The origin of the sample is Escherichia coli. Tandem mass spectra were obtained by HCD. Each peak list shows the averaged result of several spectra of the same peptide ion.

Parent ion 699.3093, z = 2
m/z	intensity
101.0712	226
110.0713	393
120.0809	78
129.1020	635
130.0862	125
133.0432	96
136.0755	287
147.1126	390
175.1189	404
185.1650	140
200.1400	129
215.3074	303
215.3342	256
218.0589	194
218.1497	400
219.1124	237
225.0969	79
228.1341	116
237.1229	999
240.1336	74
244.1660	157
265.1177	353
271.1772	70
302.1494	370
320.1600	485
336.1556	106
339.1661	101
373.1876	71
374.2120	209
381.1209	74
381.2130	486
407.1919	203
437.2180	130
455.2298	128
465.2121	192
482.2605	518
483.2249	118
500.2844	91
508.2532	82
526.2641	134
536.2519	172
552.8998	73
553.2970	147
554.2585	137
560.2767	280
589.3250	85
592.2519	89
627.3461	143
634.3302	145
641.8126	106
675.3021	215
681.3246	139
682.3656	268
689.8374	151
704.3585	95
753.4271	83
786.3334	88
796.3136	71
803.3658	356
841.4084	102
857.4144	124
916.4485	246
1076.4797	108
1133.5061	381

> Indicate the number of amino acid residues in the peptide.
A total of 12 residues.

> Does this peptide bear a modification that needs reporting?
The answer is yes: carbamidomethylation on C4.

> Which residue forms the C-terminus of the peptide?
Arginine [R].

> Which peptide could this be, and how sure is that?
1) TYGC(cam)IQDADAQR [99%]

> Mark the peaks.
[(175.1189, "y1"), (374.2120, "y3"), (560.2767, "y5"), (675.3021, "y6"), (803.3658, "y7"), (916.4485, "y8"), (1076.4797, "y9"), (1133.5061, "y10"), (265.1177, "b2"), (786.3334, "y7-NH3"), (237.1229, "a2"), (381.1209, "internal YGC(cam)"), (101.0712, "Q immonium"), (133.0432, "C(cam) immonium"), (136.0755, "Y immonium")]

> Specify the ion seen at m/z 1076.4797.
That's y9 at m/z 1076.4797, in other words the last 9 residues (CIQDADAQR), charge 1+.

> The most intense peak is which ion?
The peak at m/z 237.1229 is the ion a2, which here means the first 2 residues (TY), charge 1+, minus CO.